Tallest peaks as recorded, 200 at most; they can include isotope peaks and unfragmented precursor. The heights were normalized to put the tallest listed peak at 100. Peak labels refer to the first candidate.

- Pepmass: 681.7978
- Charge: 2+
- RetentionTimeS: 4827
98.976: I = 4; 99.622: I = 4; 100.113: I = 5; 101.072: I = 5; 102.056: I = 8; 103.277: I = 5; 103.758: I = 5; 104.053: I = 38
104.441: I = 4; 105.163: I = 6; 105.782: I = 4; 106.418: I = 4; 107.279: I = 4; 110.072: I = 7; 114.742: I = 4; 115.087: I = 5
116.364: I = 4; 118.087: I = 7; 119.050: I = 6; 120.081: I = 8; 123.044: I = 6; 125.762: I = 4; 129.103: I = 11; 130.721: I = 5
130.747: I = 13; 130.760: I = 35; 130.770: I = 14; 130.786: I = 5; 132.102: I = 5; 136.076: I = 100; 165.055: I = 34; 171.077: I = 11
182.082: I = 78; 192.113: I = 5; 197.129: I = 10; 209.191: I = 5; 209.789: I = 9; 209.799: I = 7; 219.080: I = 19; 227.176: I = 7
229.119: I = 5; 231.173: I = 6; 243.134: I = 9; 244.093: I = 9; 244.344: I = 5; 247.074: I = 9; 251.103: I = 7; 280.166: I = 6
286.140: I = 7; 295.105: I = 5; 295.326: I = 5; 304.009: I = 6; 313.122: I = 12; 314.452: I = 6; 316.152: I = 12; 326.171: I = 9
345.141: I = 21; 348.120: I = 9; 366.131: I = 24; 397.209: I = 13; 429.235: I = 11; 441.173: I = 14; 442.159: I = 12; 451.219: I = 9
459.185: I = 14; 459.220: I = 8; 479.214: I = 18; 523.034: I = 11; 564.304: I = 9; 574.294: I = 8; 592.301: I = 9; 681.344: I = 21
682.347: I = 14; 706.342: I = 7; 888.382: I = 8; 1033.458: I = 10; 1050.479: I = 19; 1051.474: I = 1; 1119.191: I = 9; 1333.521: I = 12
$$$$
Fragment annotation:
182.08  y1 +Y
313.12  y2 +M
251.10  b2 +YS
366.13  b3 +D
479.21  b4 +L
592.30  b5 +L
706.34  b6 +N
1050.48  b9 +TQD
348.12  b3-H2O
574.29  b5-H2O
1033.46  b9-NH3
451.22  a4
564.30  a5
316.15  int. SDL
345.14  int. TQD
429.24  int. SDLL
459.19  int. NTQD
101.07  imm(Q)
104.05  imm(M)
136.08  imm(Y)
1051.47  b9 13C
Sequence: YSDLLNTQDMY
Est. probability: 99%
Monoisotopic mass: 1361.5809 Da
Cleavages seen: 7 of 10
Source protein: Amyloid-beta A4 precursor protein-binding family A member 1 (APBA1, Q02410)
Location: 631-641
Protein's organism: Homo sapiens
Order not shown by the fragments: Y1-S2, T7-D9

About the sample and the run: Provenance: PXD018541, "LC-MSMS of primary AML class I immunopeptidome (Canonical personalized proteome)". organism=Homo sapiens. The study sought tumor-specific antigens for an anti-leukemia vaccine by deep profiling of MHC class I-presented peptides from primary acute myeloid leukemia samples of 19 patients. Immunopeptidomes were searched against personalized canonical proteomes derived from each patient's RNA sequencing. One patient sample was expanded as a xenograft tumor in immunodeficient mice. Recorded for this sample: material: leukemic blasts; clinical group: acute myeloid leukemia; extract: MHC class I peptides. Undigested sample; no protease applied. The spectra were recorded on Q Exactive HF.